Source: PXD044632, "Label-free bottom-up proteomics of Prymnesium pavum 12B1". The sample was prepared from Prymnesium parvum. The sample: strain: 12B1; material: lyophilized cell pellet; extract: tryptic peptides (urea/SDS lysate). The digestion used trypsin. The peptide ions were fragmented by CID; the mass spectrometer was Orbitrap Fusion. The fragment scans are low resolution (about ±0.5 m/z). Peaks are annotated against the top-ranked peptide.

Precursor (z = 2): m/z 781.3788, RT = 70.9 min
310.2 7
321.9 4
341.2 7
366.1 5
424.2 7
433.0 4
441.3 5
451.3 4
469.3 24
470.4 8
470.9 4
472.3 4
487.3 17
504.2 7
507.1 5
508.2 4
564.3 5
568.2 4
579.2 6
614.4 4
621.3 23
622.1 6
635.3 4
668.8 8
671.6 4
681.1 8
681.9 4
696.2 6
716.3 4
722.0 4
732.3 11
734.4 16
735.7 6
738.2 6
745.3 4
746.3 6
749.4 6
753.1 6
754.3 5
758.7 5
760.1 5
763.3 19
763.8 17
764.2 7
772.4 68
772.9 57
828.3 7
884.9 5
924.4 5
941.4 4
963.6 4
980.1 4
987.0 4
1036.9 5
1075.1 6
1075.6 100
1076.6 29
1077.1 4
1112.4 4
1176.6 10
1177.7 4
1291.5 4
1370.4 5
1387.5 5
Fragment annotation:
m/z 507.1: y5
m/z 564.3: y6
m/z 621.3: y7
m/z 734.4: y8
m/z 1075.6: y11
m/z 1176.6: y12
m/z 487.3: b5
m/z 828.3: b8
m/z 941.4: b9
m/z 1112.4: b12
m/z 1387.5: b15
m/z 469.3: b5-H2O
m/z 696.2: b7-NH3
m/z 924.4: b9-NH3
m/z 772.4: precursor-H2O^2
m/z 470.4: b5-H2O+i
m/z 622.1: y7+i
m/z 1076.6: y11+i
m/z 1177.7: y12+i
What it could be:
1. LSANTPEDLGGGGAFR: very strong
Elemental formula: C66H104N20O24
Precursor error: -6.5 ppm
Intensity explained: 53%
Backbone bonds with an ion: 8 of 15
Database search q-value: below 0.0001
Organism: Prymnesium parvum
Neutral mass: 1560.743 Da